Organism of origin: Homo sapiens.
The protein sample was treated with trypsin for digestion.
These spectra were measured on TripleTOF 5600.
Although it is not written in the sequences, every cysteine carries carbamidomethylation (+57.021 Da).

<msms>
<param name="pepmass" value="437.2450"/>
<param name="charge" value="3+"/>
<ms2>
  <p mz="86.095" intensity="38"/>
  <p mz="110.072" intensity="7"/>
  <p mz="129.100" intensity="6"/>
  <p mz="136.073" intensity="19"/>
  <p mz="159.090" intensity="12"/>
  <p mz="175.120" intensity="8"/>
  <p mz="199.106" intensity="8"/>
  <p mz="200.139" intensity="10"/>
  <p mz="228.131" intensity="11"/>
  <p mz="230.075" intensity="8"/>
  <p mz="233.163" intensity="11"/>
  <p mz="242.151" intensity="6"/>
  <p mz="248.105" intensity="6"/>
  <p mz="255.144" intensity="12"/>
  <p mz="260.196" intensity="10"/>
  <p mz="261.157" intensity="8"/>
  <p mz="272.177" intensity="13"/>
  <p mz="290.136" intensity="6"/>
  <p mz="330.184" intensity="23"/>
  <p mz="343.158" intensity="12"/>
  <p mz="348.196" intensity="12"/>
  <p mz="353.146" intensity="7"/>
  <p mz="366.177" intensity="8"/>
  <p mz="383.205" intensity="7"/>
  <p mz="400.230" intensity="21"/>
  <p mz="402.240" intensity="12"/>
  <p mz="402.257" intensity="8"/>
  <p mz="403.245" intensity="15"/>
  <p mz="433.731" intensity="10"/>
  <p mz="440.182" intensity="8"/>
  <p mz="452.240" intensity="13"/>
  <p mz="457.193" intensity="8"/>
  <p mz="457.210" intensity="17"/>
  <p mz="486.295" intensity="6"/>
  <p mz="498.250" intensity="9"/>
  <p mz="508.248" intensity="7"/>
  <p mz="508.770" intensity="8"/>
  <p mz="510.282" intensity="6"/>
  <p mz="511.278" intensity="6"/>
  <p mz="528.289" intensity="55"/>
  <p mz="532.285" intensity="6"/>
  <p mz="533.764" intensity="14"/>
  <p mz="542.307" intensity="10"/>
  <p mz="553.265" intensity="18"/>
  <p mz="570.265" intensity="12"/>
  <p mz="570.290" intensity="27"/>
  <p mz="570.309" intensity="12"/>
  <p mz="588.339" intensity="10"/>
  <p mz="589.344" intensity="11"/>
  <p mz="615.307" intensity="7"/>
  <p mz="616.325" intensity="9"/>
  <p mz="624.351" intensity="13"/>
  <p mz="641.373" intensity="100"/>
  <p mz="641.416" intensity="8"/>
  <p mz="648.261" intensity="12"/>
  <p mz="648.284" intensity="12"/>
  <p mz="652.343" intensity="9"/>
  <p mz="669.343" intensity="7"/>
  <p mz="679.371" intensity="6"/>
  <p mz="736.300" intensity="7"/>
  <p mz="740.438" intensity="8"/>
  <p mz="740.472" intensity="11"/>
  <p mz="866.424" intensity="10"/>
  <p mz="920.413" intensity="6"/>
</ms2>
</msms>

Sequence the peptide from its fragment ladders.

Since the precursor at m/z 437.2450 has charge 3+, its neutral mass is 1308.713 Da.

Start at 19.018 (water plus a proton) and follow the y series from the C-terminus:
y1 175.120: +156.102 = R
y3 400.230: +225.110 = perhaps P + Q (order unknown)
y4 528.289: +128.059 = Q
y5 641.373: +113.084 = L/I
y6 740.438: +99.065 = V
Between the last y ion and the whole peptide (MH+): 569.28 = an unassigned stretch

b series, read from the N-terminus, beginning at a proton (1.007):
b2 228.131: +227.124 = perhaps A + R, or L/I + N, or Q + V (order unknown)
b3 343.158: +115.027 = D
b4 457.210: +114.052 = N
b5 570.290: +113.080 = L/I

So far the sequence reads <gap 227.124>DNLVLQ<gap 225.110>R, with masses in place of the unread parts. I and L are not distinguished.

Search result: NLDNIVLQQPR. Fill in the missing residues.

NL accounts for the 227.124 gap (calc. 227.127).
QP accounts for the 225.110 gap (calc. 225.111).
Peptide mass: 1308.715 Da (calculated).

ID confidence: 99%
Assignments: immonium L/I (86.095); y1 (175.120); a2 (200.139); b2 (228.131); internal-LQ (242.151); y2-NH3 (255.144); b3 (343.158); y3-NH3 (383.205); y3 (400.230); b4-NH3 (440.182); b4 (457.210); y4-H2O (510.282); y4 (528.289); b5-NH3 (553.265); b5 (570.290); y10-H2O^2 (589.344); y5-NH3 (624.351); y5 (641.373); y6 (740.438)